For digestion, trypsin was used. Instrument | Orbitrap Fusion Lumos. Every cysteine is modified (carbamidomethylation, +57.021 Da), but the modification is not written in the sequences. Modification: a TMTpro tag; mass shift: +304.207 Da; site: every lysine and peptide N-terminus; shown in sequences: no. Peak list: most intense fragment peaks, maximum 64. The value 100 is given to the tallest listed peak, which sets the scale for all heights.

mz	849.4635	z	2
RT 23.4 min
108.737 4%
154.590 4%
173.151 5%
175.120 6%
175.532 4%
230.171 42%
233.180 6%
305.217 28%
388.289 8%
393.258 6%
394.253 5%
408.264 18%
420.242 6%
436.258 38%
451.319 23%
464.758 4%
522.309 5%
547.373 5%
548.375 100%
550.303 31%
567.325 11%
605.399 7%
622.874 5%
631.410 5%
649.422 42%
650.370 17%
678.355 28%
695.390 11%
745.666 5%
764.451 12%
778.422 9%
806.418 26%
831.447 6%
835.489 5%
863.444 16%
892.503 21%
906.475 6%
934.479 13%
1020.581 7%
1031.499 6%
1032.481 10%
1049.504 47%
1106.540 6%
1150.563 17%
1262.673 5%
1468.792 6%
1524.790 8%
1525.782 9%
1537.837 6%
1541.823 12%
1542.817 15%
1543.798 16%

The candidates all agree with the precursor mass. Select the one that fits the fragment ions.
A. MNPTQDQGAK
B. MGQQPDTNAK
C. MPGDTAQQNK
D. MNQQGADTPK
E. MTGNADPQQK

D = MNQQGADTPK. For the b and y ions, the match counts are 4 for A, 3 for B, 5 for C, 16 for D and 3 for E.

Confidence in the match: almost certain
Fragment matches:
mz,ion
305.217,intact tag
408.264,a1
436.258,b1
451.319,y1
522.309,a2
548.375,y2
550.303,b2
631.410,y3-H2O
649.422,y3
650.370,a3
678.355,b3
764.451,y4
778.422,a4
806.418,b4
835.489,y5
863.444,b5
892.503,y6
934.479,b6
1020.581,y7
1031.499,b7-H2O
1032.481,b7-NH3
1049.504,b7
1150.563,b8
1262.673,y9